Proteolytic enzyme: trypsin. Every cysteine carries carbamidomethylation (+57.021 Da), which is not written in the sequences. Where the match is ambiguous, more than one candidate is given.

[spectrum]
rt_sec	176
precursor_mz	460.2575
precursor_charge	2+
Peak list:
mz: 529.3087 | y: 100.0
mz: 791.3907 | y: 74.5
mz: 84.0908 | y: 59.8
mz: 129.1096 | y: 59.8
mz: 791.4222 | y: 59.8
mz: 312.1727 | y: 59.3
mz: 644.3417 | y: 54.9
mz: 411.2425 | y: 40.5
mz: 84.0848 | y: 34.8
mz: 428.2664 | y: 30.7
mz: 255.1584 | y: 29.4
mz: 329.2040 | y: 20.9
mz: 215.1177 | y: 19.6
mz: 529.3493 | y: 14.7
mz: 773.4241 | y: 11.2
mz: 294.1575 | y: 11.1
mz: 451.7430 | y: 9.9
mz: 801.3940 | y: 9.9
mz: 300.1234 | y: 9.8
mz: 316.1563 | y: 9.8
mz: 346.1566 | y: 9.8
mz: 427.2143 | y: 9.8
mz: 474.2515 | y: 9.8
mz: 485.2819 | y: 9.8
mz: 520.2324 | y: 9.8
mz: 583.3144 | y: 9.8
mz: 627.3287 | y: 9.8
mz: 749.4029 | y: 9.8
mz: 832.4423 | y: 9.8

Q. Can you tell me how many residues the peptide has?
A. Peptide length = 8 residues.

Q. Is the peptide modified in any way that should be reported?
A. Negative.

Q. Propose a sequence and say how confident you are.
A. KFDTVGPR
Estimated probability: 99%

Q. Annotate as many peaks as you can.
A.
* 312.17 = y3-NH3+
* 316.16 = b6-NH3++
* 411.24 = y4-NH3+
* 428.27 = y4+
* 451.74 = precursor-NH3++
* 529.31 = y5+
* 644.34 = y6+
* 791.39 = y7+

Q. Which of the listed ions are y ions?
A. y4, y5, y6 and y7.

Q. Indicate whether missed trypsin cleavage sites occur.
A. Number missed: 1, directly after K1.

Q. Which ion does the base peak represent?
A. m/z 529.3087 represents y5+, namely the last 5 residues (TVGPR), charge 1+.